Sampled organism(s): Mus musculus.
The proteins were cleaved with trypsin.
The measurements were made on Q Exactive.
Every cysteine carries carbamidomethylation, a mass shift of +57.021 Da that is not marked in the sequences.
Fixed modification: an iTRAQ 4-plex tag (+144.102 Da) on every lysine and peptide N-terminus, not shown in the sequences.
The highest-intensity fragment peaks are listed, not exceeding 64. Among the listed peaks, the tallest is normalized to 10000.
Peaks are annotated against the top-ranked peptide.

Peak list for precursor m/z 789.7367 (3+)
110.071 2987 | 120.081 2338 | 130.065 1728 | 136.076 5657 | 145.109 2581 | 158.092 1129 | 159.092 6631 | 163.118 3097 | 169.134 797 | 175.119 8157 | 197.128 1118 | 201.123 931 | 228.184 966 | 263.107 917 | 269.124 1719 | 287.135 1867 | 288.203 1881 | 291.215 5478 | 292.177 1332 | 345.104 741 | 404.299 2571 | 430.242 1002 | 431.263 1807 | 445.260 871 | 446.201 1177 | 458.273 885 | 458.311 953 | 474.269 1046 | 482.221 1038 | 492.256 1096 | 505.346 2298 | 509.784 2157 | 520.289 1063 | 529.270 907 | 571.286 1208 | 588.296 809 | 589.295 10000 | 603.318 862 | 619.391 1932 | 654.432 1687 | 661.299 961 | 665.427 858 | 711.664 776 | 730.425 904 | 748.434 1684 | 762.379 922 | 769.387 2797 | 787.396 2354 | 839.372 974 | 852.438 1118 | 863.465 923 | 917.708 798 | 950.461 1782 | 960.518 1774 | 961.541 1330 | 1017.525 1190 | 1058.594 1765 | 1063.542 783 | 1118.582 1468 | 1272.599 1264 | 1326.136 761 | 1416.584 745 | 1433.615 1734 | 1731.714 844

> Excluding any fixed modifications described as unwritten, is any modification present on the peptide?
Yes. Reportable: deamidation on N13.

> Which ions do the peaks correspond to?
291.215 y1 +K
404.299 y2 +L
505.346 y3 +T
619.391 y4 +N
748.434 y5 +E
863.465 y6 +N[+0.9840]
960.518 y7 +P
1017.525 y8 +G
1118.582 y9 +T
474.269 b3 +ETV
589.295 b4 +D
787.396 b6 +PT
950.461 b7 +Y
1063.542 b8 +L
730.425 y5-H2O
571.286 b4-H2O
769.387 b6-H2O
201.123 TV internal
762.379 PTYLWT internal
136.076 imm Y
159.092 imm W
145.109 tag ion

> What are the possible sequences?
ETVDPTYLWTGPN[+0.9840]ENTLK (0.99)

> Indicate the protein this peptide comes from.
Zona pellucida-binding protein 2 (Zpbp2, Q6X786), residues 63 to 80.

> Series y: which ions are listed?
y1, y2, y3, y4, y5, y6, y7, y8 and y9.